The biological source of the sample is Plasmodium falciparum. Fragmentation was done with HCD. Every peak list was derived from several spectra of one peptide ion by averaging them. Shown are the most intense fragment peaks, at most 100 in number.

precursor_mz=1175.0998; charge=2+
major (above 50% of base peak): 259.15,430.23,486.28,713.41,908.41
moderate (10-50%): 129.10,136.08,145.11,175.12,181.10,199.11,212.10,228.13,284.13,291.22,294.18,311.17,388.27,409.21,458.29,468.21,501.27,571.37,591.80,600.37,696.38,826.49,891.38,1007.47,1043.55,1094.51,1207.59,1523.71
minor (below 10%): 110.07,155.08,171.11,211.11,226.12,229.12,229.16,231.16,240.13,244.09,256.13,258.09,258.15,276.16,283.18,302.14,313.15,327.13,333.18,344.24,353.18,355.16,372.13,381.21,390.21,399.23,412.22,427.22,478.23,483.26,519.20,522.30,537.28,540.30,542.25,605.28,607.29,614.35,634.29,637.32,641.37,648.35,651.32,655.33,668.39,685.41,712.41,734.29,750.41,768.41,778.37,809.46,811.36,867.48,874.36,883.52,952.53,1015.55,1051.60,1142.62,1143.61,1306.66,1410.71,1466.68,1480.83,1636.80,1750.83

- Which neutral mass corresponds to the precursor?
  2348.185 Da, which is the difference m/z − 1.00728 multiplied by 2.

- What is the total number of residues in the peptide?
  Residues: 19.

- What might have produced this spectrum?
  [+144.1021]-NINLNIGC[+57.0215]VISVPC[+57.0215]NFSQR
Assignment confidence: secure, 99%

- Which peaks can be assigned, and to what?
  y1 = 175.12; y3 = 390.21; y4 = 537.28; y5 = 651.32; y6 = 811.36; y7 = 908.41; y8 = 1007.47; y9 = 1094.51; y10 = 1207.59; y11 = 1306.66; y12 = 1466.68; y13 = 1523.71; y14 = 1636.80; y15 = 1750.83; b1 = 259.15; b3 = 486.28; b5 = 713.41; b6 = 826.49; b7 = 883.52; b8 = 1043.55; b9 = 1142.62; y5-NH3 = 634.29; y7-NH3 = 891.38; b5-NH3 = 696.38; b6-NH3 = 809.46; a1 = 231.16; a2 = 344.24; a3 = 458.29; a5 = 685.41; a8 = 1015.55; int(IG) = 171.11; int(IN) = 228.13; int(PC[+57.0215]) = 258.09; int(PC[+57.0215]N) = 372.13; int(PC[+57.0215]NF) = 519.20; int(PC[+57.0215]NFSQ) = 734.29; tag ion = 145.11; b9+i = 1143.61

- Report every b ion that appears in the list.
  b1, b3, b5, b6, b7, b8 and b9.

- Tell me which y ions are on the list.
  y1, y3, y4, y5, y6, y7, y8, y9, y10, y11, y12, y13, y14 and y15.

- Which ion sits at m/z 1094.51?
  The signal at m/z 1094.51 is annotated y9: the last 9 residues (SVPCNFSQR), charge 1+.